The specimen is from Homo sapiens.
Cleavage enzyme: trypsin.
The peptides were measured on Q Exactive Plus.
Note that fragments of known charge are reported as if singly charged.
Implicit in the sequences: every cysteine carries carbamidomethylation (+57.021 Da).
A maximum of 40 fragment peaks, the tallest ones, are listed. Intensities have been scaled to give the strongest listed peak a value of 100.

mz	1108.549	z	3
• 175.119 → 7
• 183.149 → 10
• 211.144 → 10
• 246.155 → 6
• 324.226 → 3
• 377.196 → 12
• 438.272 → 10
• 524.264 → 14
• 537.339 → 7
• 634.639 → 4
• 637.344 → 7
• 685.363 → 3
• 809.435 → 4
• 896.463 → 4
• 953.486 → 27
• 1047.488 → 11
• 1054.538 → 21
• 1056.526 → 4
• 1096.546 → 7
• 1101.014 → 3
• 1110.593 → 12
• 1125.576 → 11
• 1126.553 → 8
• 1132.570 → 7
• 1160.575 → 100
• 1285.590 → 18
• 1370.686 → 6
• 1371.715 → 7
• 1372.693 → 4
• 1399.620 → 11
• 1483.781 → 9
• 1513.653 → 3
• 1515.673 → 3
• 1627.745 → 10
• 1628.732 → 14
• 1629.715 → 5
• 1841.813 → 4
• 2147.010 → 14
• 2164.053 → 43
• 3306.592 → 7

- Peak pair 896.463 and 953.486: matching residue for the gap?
  Observed difference: 57.023. Matching residue: glycine (G). Residue mass: 57.021.

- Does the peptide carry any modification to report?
  Yes. Mods: oxidation on M8.

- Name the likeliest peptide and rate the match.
  * AIYHSLGM[Oxidation]TGIPIINVNNNCATGSTALFMAR | 0.99

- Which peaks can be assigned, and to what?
  y1 = 175.12, int IP-CO = 183.15, int IP = 211.14, y2 = 246.16, int IPI = 324.23, y3 = 377.20, int PIIN = 438.27, y4 = 524.26, int PIINV = 537.34, y5 = 637.34, b6 = 685.36, y7 = 809.44, y8 = 896.46, y9 = 953.49, b10 = 1047.49, y10 = 1054.54, y11 = 1125.58, b21-H2O++ = 1126.55, b11 = 1160.58, y12 = 1285.59, b13 = 1370.69, y13 = 1399.62, b14 = 1483.78, y15 = 1627.75, y20-NH3 = 2147.01, y20 = 2164.05

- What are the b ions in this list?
  b6, b10, b11, b13 and b14.

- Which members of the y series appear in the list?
  y1, y2, y3, y4, y5, y7, y8, y9, y10, y11, y12, y13, y15 and y20.

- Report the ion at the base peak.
  Identity of m/z 1160.575: b11 - the first 11 residues (AIYHSLGMTGI), charge 1+.